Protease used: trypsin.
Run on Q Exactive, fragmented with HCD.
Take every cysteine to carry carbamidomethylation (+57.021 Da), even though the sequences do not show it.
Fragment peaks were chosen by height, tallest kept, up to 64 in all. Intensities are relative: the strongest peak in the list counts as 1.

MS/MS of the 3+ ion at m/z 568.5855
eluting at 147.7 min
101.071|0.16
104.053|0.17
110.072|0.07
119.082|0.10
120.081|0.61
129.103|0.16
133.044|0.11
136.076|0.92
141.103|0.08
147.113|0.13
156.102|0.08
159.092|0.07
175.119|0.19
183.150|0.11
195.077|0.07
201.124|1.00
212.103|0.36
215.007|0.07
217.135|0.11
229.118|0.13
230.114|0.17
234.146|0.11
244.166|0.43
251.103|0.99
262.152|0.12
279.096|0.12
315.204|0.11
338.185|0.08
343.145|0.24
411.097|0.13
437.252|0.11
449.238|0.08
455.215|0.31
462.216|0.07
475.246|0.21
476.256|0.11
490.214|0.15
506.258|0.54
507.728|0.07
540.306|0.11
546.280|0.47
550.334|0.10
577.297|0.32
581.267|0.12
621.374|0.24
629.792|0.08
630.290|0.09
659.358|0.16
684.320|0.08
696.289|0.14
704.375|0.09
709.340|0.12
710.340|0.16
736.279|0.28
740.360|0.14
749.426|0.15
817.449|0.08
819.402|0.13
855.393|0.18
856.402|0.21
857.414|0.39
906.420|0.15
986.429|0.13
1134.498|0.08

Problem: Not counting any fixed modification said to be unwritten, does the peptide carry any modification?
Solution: None to report.

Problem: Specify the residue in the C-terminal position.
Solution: Lysine, written K.

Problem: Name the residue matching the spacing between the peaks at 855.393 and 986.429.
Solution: Measured gap 131.036 versus residue mass 131.040: a match to methionine (M).

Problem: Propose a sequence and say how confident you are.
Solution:
1. DIPNMFMDYAGSQSK	0.99

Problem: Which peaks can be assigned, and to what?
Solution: 147.113 y_1; 234.146 y_2; 449.238 y_4; 506.258 y_5; 577.297 y_6; 740.360 y_7; 855.393 y_8; 986.429 y_9; 229.118 b_2; 129.103 y_1-H2O; 201.124 a_2; 343.145 int(PNM); 490.214 int(PNMF); 736.279 int(PNMFMD); 101.071 imm Q; 104.053 imm M; 120.081 imm F; 136.076 imm Y